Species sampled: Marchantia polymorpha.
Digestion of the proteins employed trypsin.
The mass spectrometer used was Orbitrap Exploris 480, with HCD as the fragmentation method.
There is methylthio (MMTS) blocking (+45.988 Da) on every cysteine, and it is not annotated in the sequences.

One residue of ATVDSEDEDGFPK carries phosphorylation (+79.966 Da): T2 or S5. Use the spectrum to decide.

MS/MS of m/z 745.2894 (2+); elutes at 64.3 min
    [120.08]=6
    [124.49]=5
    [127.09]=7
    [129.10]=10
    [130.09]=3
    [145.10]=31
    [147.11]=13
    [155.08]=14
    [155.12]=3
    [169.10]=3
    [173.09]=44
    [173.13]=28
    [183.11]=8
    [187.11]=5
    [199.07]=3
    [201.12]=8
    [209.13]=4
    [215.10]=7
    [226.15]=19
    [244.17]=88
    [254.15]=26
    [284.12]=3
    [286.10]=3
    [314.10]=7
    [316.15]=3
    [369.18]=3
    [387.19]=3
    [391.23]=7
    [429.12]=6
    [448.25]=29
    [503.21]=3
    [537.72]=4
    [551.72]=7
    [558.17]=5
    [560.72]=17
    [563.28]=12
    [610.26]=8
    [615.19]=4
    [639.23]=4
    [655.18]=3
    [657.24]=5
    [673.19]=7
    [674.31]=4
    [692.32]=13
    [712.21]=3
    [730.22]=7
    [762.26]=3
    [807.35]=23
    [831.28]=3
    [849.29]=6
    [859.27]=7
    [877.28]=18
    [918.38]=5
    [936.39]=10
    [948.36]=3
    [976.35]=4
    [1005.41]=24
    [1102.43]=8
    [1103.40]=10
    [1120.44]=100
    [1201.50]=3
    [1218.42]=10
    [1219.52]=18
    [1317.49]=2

The modification is located at S5, i.e. ATVDS[Phospho]EDEDGFPK. Ion(s) b2 at 173.09, b4 at 387.19 and y10 at 1218.42: match for S5, no match for T2.

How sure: almost certain, 99%
Fragment assignments: {"immonium F": 120.08, "y1-H2O": 129.10, "y1-NH3": 130.09, "a2": 145.10, "y1": 147.11, "b2-H2O": 155.08, "b2": 173.09, "int. TV-CO": 173.13, "int. TV-H2O": 183.11, "int. VD-CO": 187.11, "int. TV": 201.12, "int. VD": 215.10, "y2-H2O": 226.15, "y2": 244.17, "b3-H2O": 254.15, "int. TVD": 316.15, "b4-H2O": 369.18, "b4": 387.19, "y3": 391.23, "y4": 448.25, "y9-H3PO4^2+": 503.21, "y10-H3PO4^2+": 560.72, "y5": 563.28, "y11-H3PO4^2+": 610.26, "y6-H2O": 674.31, "y6": 692.32, "y7": 807.35, "y8-H2O": 918.38, "y8": 936.39, "y9-H3PO4": 1005.41, "y10-H3PO4": 1120.44, "y10": 1218.42, "y11": 1317.49}